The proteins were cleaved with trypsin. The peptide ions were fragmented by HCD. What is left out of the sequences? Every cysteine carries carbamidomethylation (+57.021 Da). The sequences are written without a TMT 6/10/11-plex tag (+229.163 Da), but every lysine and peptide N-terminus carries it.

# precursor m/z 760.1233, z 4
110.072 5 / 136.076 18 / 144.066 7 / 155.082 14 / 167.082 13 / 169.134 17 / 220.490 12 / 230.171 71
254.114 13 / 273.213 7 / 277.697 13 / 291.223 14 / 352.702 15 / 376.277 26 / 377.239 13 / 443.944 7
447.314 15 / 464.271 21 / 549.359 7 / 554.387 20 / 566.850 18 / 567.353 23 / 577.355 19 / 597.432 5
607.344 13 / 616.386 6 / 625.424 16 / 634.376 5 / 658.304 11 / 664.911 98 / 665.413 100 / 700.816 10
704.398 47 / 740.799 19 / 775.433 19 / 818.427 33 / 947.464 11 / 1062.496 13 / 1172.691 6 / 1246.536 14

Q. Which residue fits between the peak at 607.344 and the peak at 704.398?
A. Spacing 97.054 -> proline (P), residue mass 97.053.

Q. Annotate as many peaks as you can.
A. internal-PG = 155.082 | intact tag = 230.171 | y4(2+) = 352.702 | y1 = 376.277 | b1 = 377.239 | y2 = 447.314 | b2 = 464.271 | a3 = 549.359 | internal-PVK = 554.387 | y6(2+) = 566.850 | y6(2+) iso1 = 567.353 | b3 = 577.355 | y3 = 607.344 | y7(2+) = 616.386 | internal-PVKA = 625.424 | b4 = 634.376 | y8(2+) = 664.911 | y8(2+) iso1 = 665.413 | y4 = 704.398 | y5 = 775.433 | b6-98 = 818.427 | b7-98 = 947.464 | b8-98 = 1062.496

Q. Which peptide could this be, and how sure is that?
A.
  FSIGS[Phospho]DEDDS[Phospho]PGLPVKAPCAK, firm, 99%

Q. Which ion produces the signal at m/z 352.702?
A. m/z 352.702 represents y4(2+), namely the last 4 residues (PCAK), charge 2+.

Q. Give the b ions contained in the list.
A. b1, b2, b3 and b4.